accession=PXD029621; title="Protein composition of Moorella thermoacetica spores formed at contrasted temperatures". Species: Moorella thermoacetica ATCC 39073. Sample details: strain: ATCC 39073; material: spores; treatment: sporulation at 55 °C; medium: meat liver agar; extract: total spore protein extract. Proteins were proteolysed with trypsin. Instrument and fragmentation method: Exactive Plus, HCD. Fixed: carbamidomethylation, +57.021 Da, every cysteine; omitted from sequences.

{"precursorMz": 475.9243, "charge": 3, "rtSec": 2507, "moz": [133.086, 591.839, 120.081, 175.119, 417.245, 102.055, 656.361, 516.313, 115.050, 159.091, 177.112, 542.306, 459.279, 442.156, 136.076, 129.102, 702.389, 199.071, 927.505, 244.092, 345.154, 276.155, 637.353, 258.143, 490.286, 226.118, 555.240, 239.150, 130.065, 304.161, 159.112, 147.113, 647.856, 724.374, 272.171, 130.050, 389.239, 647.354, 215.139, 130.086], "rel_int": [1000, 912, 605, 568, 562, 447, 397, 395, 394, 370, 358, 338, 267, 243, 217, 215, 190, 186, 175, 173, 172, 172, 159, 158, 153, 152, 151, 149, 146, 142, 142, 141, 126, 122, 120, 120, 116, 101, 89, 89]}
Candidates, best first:
1. GGEVRPQWVIER 99%
Molecular formula: C63H100N20O18; Calculated monoisotopic mass: 1424.7524 Da; Explained intensity: 52%; Observed mass: 1424.751 Da; Residues the ladder does not order: P6-Q7
Peak assignments:
102.055: imm(E)
115.050: b2
159.091: imm(W)
175.119: y1
226.118: int(PQ)
244.092: b3
304.161: y2
417.245: y3
516.313: y4
542.306: y8^2
591.839: y9^2
647.354: y10-H2O^2
647.856: y10-H2O^2 iso1
656.361: y10^2
702.389: y5
724.374: b7
927.505: y7